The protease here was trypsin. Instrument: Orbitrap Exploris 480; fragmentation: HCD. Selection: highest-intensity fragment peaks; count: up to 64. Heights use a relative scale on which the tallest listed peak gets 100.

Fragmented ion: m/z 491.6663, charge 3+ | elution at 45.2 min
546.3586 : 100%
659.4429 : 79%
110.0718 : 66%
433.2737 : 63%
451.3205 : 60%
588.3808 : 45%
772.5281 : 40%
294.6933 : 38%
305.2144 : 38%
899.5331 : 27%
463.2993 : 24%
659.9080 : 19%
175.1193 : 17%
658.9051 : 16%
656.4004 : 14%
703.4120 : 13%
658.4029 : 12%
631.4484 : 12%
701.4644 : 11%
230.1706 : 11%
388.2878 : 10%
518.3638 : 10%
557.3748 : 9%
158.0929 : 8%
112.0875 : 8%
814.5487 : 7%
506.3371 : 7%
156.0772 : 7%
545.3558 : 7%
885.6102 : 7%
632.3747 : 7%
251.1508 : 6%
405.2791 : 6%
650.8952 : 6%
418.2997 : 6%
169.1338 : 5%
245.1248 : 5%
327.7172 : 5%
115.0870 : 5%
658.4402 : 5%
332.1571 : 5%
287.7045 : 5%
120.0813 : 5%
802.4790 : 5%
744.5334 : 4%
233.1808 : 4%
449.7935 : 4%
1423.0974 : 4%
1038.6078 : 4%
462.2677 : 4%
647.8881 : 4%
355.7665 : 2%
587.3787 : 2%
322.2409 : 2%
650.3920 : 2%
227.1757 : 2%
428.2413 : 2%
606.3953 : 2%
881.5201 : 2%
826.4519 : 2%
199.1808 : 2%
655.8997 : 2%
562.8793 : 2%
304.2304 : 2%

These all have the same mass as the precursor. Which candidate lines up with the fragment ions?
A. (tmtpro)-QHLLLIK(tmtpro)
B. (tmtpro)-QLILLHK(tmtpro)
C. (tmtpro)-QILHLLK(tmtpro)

B, namely (tmtpro)-QLILLHK(tmtpro). Matched b and y ion counts: 2 for A, 10 for B and 5 for C.

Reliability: 0.99
Annotation:
m/z 110.0718: Imm-H
m/z 199.1808: LI-CO internal
m/z 227.1757: LI internal
m/z 251.1508: LH internal
m/z 294.6933: y2++
m/z 305.2144: tag ion
m/z 405.2791: a1
m/z 433.2737: b1
m/z 451.3205: y1
m/z 518.3638: a2
m/z 546.3586: b2
m/z 588.3808: y2
m/z 631.4484: a3
m/z 659.4429: b3
m/z 701.4644: y3
m/z 744.5334: a4
m/z 772.5281: b4
m/z 814.5487: y4
m/z 885.6102: b5
Apparently also in the isolation window: (tmtpro)-LRPVAGLLSSR, 3+, precursor 491.65. Ions: y1 175.1193, y4 462.2677, y6 632.3747, y7 703.4120, y8 802.4790, y9 899.5331